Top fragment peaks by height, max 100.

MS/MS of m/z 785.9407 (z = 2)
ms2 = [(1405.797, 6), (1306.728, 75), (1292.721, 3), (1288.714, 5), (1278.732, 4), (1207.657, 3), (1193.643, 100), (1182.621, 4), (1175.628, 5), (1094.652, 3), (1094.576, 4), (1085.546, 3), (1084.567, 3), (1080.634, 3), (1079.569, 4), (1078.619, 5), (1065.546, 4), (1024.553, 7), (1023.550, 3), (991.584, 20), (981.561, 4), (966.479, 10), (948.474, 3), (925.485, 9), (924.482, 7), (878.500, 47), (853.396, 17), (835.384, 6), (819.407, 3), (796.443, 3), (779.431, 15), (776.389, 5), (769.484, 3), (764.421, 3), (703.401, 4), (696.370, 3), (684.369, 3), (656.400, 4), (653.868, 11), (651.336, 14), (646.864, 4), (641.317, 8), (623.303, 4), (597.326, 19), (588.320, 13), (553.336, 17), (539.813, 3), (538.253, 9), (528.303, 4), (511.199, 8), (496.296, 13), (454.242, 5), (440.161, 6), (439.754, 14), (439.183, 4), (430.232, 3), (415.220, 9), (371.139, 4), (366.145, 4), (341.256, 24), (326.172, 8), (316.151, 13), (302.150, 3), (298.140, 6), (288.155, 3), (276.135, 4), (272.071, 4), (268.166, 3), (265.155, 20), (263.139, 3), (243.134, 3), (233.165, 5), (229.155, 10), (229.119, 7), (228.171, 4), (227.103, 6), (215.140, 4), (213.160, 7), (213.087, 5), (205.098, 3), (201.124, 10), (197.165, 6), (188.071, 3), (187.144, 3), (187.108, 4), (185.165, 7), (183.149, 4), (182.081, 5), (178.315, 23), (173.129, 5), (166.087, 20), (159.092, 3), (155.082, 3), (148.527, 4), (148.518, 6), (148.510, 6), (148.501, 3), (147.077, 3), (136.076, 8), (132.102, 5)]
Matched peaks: [(166.087, "y1 +F"), (265.155, "y2 +V"), (228.171, "b2 +KV"), (341.256, "b3 +L"), (553.336, "b5 +PD"), (779.431, "b7 +PE"), (878.500, "b8 +V"), (439.754, "b8^2+"), (991.584, "b9 +I"), (496.296, "b9^2+"), (1078.619, "b10 +S"), (539.813, "b10^2+"), (1193.643, "b11 +D"), (597.326, "b11^2+"), (1306.728, "b12 +L"), (653.868, "b12^2+"), (1405.797, "b13 +V"), (703.401, "b13^2+"), (1175.628, "b11-H2O"), (588.320, "b11-H2O^2+"), (1288.714, "b12-H2O"), (1278.732, "a12"), (173.129, "int. IS-CO"), (185.165, "int. VL-CO"), (201.124, "int. IS"), (213.087, "int. PD"), (213.160, "int. VL"), (227.103, "int. PE"), (229.119, "int. EV"), (298.140, "int. ISD-H2O"), (316.151, "int. ISD"), (326.172, "int. LPD"), (415.220, "int. VISD"), (439.183, "int. PDPE"), (538.253, "int. PDPEV"), (641.317, "int. PEVISD"), (651.336, "int. PDPEVI")]
Interpretation: KVLPDPEVISDLVF
P(correct): 0.99
Mods: none
Theoretical neutral mass: 1569.8654 Da
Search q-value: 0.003
Protein: Neogenin (NEO1, Q92859)
Precursor neutral mass: 1569.867 Da
Order not fixed by the main ion series: K1-V2, P4-D5, P6-E7

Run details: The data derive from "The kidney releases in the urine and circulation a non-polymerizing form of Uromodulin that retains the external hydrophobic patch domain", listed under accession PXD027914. The origin of the sample is Homo sapiens. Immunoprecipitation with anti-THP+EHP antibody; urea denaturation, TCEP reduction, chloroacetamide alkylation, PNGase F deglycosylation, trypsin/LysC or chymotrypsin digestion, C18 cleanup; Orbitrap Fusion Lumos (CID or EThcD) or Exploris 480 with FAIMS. Cleaved with chymotrypsin. Fragmentation type: HCD.